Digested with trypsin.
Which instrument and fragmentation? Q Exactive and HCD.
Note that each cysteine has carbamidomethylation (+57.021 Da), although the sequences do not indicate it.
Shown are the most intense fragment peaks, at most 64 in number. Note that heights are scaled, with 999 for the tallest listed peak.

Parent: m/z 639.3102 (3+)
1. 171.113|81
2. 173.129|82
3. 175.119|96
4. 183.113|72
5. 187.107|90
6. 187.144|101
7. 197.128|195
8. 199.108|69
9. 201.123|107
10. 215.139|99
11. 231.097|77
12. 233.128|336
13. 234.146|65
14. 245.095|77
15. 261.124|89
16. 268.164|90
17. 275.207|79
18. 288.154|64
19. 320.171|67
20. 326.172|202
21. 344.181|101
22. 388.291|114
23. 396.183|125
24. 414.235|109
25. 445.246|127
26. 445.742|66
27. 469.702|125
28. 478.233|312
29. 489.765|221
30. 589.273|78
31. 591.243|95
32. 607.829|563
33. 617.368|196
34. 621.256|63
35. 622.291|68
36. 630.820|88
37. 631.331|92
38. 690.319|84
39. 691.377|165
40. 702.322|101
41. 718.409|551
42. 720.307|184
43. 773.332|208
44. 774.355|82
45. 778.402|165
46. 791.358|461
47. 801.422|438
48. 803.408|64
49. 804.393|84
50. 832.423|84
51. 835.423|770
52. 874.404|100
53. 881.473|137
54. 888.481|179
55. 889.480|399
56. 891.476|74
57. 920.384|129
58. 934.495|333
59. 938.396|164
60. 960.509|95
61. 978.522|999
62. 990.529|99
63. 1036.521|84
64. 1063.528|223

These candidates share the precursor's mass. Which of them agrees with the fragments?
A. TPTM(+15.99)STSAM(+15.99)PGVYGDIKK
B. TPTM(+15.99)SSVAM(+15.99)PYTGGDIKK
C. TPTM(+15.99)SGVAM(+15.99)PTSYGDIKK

Option: B; peptide: TPTM(+15.99)SSVAM(+15.99)PYTGGDIKK. Matched b and y ions stand at 3 for A, 10 for B and 5 for C.

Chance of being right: 0.98
Ions assigned: 171.113 a2, 199.108 b2, 275.207 y2, 388.291 y3, 414.235 int(GDIK), 489.765 y9++, 591.243 int(PYTGGD), 621.256 b6, 718.409 y7, 791.358 b8, 881.473 y8, 920.384 b9-H2O, 938.396 b9, 960.509 y9-H2O, 978.522 y9